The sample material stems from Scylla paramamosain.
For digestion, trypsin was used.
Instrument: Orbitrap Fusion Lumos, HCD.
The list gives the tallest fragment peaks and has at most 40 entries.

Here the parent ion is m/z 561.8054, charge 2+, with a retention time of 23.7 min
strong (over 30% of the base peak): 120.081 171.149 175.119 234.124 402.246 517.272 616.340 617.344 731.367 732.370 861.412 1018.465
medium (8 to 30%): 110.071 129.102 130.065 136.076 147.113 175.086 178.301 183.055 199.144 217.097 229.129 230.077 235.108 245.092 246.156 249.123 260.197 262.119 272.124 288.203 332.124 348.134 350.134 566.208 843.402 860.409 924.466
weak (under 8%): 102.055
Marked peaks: y1 at 147.113 | y2 at 260.197 | y8 at 924.466 | b2 at 199.144 | y1-18 at 129.102 | a2 at 171.149 | immonium E at 102.055 | immonium Y at 136.076
Suggested sequence: VVTDGEYVIK, 0.90
Modified residues: none
Mass error: -0.5 ppm
Share of listed intensity explained: 12%
Cleavages seen: 3 of 9
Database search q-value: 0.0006
Protein: cAMP-dependent protein kinase type II regulatory subunit (O3P69_009144, A0AAW0T980)
Position in protein: 158-167
Organism: Scylla paramamosain
Observed mass: 1121.596 Da
Order taken from the database: T3-V8
Likely interfering peptide: NFEDVDGVAR (2+, m/z 561.26): y1 at 175.119 | y2 at 246.156 | b2 at 262.119 | y4 at 402.246 | y5 at 517.272 | y6 at 616.340 | y7 at 731.367 | y8 at 860.409